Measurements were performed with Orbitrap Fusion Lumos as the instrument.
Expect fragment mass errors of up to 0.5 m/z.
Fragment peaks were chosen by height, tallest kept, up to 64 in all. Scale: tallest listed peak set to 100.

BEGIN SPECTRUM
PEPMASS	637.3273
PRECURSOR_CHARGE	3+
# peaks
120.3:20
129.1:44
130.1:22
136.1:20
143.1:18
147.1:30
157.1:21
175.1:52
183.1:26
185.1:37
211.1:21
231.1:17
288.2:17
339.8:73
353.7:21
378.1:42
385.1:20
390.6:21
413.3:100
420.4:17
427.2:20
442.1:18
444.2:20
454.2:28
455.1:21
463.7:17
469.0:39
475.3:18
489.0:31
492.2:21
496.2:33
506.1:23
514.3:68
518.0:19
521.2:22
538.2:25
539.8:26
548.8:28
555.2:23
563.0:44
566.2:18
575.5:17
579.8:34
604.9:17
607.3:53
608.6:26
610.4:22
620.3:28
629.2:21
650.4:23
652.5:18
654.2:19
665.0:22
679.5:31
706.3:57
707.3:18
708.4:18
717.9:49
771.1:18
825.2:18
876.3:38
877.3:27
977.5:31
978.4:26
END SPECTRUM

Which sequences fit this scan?
* RPNKPLFT[Phospho]GLVTQCQK (prob. 0.98)

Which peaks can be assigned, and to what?
ion	m/z
y6+	706.3
y5+	607.3
b13-H3PO4++	717.9
a1+ or y1-H2O+	129.1
y3+	378.1
b8-H3PO4++ or b12+++	469.0
y8+	876.3
b4+	496.2
y1+	147.1
y11-H2O++	650.4
y11-H3PO4++	610.4
b6++ or y6++	353.7
b7++	427.2
b8++	518.0
y6+ 13C	707.3
b11++	652.5
parent-H3PO4+++	604.9

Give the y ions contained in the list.
y1, y3, y5, y6 and y8.

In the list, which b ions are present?
b4, b7, b8 and b11.

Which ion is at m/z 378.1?
The ion y3+ accounts for m/z 378.1: the last 3 residues (CQK), charge 1+.

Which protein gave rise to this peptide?
NAD(P)H-hydrate epimerase (Naxe, Q8K4Z3), residues 139 to 154.